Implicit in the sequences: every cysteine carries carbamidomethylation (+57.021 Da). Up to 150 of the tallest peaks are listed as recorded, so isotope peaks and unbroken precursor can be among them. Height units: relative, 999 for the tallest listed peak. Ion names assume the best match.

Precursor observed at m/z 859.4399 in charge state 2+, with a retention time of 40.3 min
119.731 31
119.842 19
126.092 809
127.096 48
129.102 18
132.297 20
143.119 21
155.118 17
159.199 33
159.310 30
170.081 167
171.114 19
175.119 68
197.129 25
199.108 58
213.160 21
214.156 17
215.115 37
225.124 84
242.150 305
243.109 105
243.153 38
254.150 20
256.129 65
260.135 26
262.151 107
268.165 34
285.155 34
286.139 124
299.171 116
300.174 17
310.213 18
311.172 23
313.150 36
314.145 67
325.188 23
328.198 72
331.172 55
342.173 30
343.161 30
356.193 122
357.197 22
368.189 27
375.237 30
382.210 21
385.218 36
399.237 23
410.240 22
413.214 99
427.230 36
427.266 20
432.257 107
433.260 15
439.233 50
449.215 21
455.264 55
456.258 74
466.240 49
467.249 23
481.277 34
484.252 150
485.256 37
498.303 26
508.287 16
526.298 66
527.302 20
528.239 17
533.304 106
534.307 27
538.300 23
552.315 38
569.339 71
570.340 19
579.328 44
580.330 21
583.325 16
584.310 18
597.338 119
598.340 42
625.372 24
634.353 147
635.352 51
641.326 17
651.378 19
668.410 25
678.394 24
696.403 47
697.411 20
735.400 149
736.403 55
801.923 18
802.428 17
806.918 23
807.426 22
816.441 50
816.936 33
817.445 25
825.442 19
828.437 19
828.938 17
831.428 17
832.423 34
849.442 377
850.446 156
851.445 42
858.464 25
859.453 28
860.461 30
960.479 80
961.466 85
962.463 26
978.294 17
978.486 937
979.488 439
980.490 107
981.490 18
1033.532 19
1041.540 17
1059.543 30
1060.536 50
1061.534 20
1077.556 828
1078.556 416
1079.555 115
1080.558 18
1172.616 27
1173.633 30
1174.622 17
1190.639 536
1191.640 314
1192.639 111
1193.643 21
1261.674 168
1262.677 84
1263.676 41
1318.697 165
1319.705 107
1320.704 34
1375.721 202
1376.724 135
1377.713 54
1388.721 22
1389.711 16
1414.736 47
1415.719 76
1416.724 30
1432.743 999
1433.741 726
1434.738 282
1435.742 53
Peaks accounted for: 175.119 y1 | 262.151 y2 | 375.237 y3 | 432.257 y4 | 533.304 y5 | 634.353 y6 | 735.400 y7 | 849.442 y8 | 978.486 y9 | 1077.556 y10 | 1190.639 y11 | 1261.674 y12 | 1318.697 y13 | 1375.721 y14 | 1432.743 y15 | 286.139 b2 | 343.161 b3 | 528.239 b6 | 641.326 b7 | 831.428 y8-H2O | 832.423 y8-NH3 | 960.479 y9-H2O | 961.466 y9-NH3 | 1059.543 y10-H2O | 1060.536 y10-NH3 | 1414.736 y15-H2O | 1415.719 y15-NH3 | 143.119 int(GL-CO) | 171.114 int(GL) | 213.160 int(LV) | 242.150 int(GAL) | 243.109 int(GGGA) | 299.171 int(GGAL) | 243.153 int(GAL) iso1 | 300.174 int(GGAL) iso1 | 433.260 y4 iso1 | 534.307 y5 iso1 | 635.352 y6 iso1 | 736.403 y7 iso1 | 850.446 y8 iso1 | 851.445 y8 iso2 | 962.463 y9-NH3 iso1 | 979.488 y9 iso1 | 980.490 y9 iso2 | 981.490 y9 iso3 | 1061.534 y10-NH3 iso1 | 1078.556 y10 iso1 | 1079.555 y10 iso2 | 1080.558 y10 iso3 | 1191.640 y11 iso1 | 1192.639 y11 iso2 | 1193.643 y11 iso3 | 1262.677 y12 iso1 | 1263.676 y12 iso2 | 1319.705 y13 iso1 | 1320.704 y13 iso2 | 1376.724 y14 iso1 | 1416.724 y15-NH3 iso1 | 1433.741 y15 iso1 | 1434.738 y15 iso2 | 1435.742 y15 iso3
Sequences that fit:
1. AK(mal)GGGALVENTTTGLSR, probability 0.99
PTMs: malonylation on K2
Error: +0.6 ppm
Bonds covered: 15 of 16
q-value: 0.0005
Protein: N-acetyltaurine hydrolase (Pter, Q60866)
Stretches of unproven order: A1-K2

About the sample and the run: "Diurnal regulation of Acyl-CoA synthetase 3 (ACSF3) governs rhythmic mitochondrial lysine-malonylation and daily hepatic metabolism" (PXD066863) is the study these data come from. Source species: Mus musculus. Experimental condition: material: liver; genotype: Acsf3 knockdown (sh-Acsf3); time: 21 hour; extract: anti-malonyl-lysine antibody enrichment; spike-in: heavy SILAC liver reference mix. Proteins were cut into peptides with trypsin. Instrument = Orbitrap Exploris 480; fragmentation = HCD.